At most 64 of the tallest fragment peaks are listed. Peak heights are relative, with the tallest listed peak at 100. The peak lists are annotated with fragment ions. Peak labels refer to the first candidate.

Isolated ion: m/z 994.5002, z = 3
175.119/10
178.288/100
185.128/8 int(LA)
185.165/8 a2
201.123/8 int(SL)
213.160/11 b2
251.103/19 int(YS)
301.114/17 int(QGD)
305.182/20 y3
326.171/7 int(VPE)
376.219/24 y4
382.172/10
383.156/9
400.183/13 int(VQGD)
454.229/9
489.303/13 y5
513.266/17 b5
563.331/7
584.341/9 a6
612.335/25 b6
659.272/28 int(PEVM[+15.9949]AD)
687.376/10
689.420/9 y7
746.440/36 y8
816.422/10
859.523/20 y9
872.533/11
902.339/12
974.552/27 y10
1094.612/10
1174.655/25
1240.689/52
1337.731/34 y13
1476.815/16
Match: IVQGDVPEVM[+15.9949]ADC[+57.0215]TIYSLDIGSLLAGTK (confidence 90%)
PTMs: oxidation on M10 and carbamidomethylation on C13
Error: +0.5 ppm
Backbone bonds with an ion: 11 of 27
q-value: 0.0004
Source protein: ATP-dependent Clp protease ATP-binding subunit ClpA (clpA, P0ABI1)
Protein's organism: Escherichia coli
Order not fixed by the main ion series: I1-V2, Q3-D5, P7-I15, Y16-L18, S22-L23, G26-K28

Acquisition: Derived from Escherichia coli. Sample details: run type: fraction series; strain: K12; material: affinity pull-down eluate from cell lysate; genotype: SPA-tagged nusG; treatment: anti-FLAG pull-down, bait NusG; extract: sulfo-SDA crosslinked tryptic peptides, peptide size exclusion fraction; fraction: SEC fraction 06. Cleaved with trypsin. Recorded on Orbitrap Fusion Lumos.